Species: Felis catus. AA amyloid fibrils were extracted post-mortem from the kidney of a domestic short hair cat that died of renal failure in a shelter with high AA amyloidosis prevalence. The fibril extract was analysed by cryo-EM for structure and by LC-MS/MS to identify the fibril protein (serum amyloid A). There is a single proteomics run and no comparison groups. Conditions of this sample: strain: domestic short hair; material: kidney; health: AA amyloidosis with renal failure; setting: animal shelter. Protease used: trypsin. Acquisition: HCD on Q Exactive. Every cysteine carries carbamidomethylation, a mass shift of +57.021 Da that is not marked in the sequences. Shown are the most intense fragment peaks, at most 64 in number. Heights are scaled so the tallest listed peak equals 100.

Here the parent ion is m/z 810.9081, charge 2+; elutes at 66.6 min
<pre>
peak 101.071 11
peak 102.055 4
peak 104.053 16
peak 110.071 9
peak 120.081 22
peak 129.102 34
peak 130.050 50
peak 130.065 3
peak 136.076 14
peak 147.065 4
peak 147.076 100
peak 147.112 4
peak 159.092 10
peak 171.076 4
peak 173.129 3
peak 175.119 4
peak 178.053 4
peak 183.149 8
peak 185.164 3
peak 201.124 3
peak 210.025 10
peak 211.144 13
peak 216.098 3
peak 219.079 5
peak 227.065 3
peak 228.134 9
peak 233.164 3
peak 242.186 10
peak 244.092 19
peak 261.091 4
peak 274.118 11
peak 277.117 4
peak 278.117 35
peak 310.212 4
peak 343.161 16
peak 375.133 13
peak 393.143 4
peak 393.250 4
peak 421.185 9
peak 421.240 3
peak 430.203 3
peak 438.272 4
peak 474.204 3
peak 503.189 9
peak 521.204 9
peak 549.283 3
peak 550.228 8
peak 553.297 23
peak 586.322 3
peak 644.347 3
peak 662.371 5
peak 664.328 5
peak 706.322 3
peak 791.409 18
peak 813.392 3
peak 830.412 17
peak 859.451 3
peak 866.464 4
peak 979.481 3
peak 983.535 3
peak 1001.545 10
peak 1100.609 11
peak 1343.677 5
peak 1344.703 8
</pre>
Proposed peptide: LKSWFEPLVQDMQ
Match probability: 99%
Modifications: none; Chemical formula: C75H113N17O21S; Theoretical neutral mass: 1619.8018 Da; Precursor mass error: -0.1 ppm; Backbone bonds with an ion: 8 of 12; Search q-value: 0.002; Peptide ends: one end was not made by the enzyme
Peak annotations: 101.071 = imm. Q, 102.055 = imm. E, 104.053 = imm. M, 120.081 = imm. F, 130.050 = y(1)-NH3, 147.076 = y(1), 159.092 = imm. W, 183.149 = internal PL-CO, 211.144 = internal PL, 216.098 = internal QD-CO, 228.134 = internal VQ, 242.186 = b(2), 244.092 = internal QD, 261.091 = y(2)-NH3, 274.118 = internal SW, 277.117 = internal FE, 278.117 = y(2), 310.212 = internal PLV, 343.161 = internal VQD, 375.133 = y(3)-H2O, 393.143 = y(3), 421.185 = internal SWF, 438.272 = internal PLVQ, 474.204 = internal VQDM, 503.189 = y(4)-H2O, 521.204 = y(4), 549.283 = internal KSWF, 550.228 = internal SWFE, 553.297 = internal PLVQD, 662.371 = b(5), 791.409 = b(6), 830.412 = y(7), 983.535 = b(8)-H2O, 1001.545 = b(8), 1100.609 = b(9)